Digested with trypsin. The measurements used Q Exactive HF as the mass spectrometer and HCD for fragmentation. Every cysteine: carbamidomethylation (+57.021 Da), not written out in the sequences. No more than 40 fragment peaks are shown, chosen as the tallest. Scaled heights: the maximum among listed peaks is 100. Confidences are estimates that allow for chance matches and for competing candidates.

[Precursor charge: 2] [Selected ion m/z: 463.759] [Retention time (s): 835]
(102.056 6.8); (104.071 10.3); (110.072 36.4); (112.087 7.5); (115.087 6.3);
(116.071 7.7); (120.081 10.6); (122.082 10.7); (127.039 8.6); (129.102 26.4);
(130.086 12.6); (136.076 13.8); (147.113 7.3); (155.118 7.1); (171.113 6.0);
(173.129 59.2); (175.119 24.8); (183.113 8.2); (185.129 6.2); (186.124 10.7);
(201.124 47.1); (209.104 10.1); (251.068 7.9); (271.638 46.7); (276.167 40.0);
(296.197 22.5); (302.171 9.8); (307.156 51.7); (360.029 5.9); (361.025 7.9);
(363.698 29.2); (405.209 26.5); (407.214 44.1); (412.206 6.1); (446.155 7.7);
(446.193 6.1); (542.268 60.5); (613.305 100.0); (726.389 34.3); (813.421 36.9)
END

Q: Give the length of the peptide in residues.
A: Residues: 8.

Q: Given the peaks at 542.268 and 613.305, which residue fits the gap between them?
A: With a residue mass of 71.037, alanine (A) matches the gap of 71.037.

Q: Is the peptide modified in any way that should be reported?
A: Yep: deamidation on Q6.

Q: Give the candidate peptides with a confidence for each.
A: LSIAHQ[Deamidated]TR
Match probability: 99%
Other possibilities: none close

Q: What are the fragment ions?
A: 110.072 is imm. H, 112.087 is imm. R-NH3, 173.129 is a2, 175.119 is y1, 183.113 is b2-H2O, 185.129 is int IA, 201.124 is b2, 209.104 is int AH, 271.638 is y4²⁺, 276.167 is y2, 296.197 is b3-H2O, 307.156 is y5²⁺, 363.698 is y6²⁺, 405.209 is y3, 407.214 is y7²⁺, 542.268 is y4, 613.305 is y5, 726.389 is y6, 813.421 is y7